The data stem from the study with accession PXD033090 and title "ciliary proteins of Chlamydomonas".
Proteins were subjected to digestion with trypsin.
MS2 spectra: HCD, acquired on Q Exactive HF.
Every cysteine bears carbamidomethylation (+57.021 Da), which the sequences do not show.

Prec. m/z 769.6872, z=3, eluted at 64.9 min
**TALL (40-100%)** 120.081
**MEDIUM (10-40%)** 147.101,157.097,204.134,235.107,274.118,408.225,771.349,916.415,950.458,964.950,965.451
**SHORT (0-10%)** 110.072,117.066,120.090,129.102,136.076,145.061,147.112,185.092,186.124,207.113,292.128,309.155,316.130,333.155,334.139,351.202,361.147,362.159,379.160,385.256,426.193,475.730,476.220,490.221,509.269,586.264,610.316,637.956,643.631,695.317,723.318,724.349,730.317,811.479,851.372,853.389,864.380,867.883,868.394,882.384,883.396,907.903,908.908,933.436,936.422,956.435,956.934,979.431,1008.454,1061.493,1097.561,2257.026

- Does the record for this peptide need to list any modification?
  No, none to report.

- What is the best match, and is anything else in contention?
  GSFSPPNYNHQQPENTTGFGK
Match confidence: 0.99
Close rivals: none found

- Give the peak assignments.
  imm. H = 110.072, a2 = 117.066, imm. F = 120.081, y1-H2O = 129.102, imm. Y = 136.076, b2 = 145.061, y1 = 147.112, SP-CO internal = 157.097, SP internal = 185.092, y2-H2O = 186.124, y2 = 204.134, SF-CO internal = 207.113, SF internal = 235.107, b3-H2O = 274.118, b3 = 292.128, PPN internal = 309.155, y3 = 351.202, b4-H2O = 361.147, b4 = 379.160, y4 = 408.225, y9 2+ = 475.730, b5 = 476.220, y5 = 509.269, y6 = 610.316, PPNYNH internal = 723.318, y7 = 724.349, y8 = 853.389, y15 2+ = 867.883, y16-NH3 2+ = 907.903, y16 2+ = 916.415, y9-NH3 = 933.436, y9 = 950.458, y17-NH3 2+ = 956.435, y17-NH3 2+ M+1 = 956.934, y17 2+ = 964.950, y17 2+ M+1 = 965.451, y18 2+ = 1008.454, y10-NH3 = 1061.493

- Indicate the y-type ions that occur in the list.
  y1, y2, y3, y4, y5, y6, y7, y8, y9, y15, y16, y17 and y18.